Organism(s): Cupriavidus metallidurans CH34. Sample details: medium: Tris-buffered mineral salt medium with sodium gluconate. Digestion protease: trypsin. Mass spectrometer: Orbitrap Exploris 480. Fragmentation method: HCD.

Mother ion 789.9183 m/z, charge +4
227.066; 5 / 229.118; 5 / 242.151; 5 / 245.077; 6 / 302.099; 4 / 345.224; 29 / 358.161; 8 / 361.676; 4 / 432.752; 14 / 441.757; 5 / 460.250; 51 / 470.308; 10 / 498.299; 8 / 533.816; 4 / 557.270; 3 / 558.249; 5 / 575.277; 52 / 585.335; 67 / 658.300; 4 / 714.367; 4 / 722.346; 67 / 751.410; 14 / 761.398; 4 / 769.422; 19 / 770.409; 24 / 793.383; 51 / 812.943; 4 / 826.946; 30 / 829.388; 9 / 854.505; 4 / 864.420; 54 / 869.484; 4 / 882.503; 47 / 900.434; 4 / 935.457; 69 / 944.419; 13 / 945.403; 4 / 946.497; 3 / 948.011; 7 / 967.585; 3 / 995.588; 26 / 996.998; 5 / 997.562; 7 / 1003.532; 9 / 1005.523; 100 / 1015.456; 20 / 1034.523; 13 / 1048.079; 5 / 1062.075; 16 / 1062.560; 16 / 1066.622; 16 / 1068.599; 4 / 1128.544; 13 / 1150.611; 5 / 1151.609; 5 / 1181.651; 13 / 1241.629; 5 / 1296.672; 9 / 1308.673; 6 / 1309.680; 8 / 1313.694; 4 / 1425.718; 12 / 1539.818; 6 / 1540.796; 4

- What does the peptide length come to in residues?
  Number of residues: 29.

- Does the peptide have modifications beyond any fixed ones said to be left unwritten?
  Yes, the peptide bears deamidation on N25.

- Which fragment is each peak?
  345.224 (y3 +AVR) | 460.250 (y4 +D) | 575.277 (y5 +N(deam)) | 722.346 (y6 +F) | 361.676 (y6++) | 793.383 (y7 +A) | 864.420 (y8 +A) | 935.457 (y9 +A) | 1034.523 (y10 +V) | 470.308 (b4) | 585.335 (b5 +D) | 769.422 (b7 +PS) | 882.503 (b8 +L) | 441.757 (b8++) | 995.588 (b9 +L) | 498.299 (b9++) | 1066.622 (b10 +A) | 533.816 (b10++) | 1181.651 (b11 +D) | 1296.672 (b12 +D) | 770.409 (b14++ +KD) | 826.946 (b15++ +L) | 948.011 (b17++ +LE) | 1005.523 (b18++ +D) | 557.270 (y5-H2O) | 558.249 (y5-NH3) | 751.410 (b7-H2O) | 432.752 (b8-H2O++) | 761.398 (b14-H2O++) | 854.505 (a8) | 227.066 (internal ED-H2O) | 229.118 (internal ID) | 242.151 (internal VAA) | 245.077 (internal ED) | 302.099 (internal ADD) | 358.161 (internal LED)

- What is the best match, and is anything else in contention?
  RVTIDPSLLADDKDLLEDLVAAAFN(deam)DAVR (firm)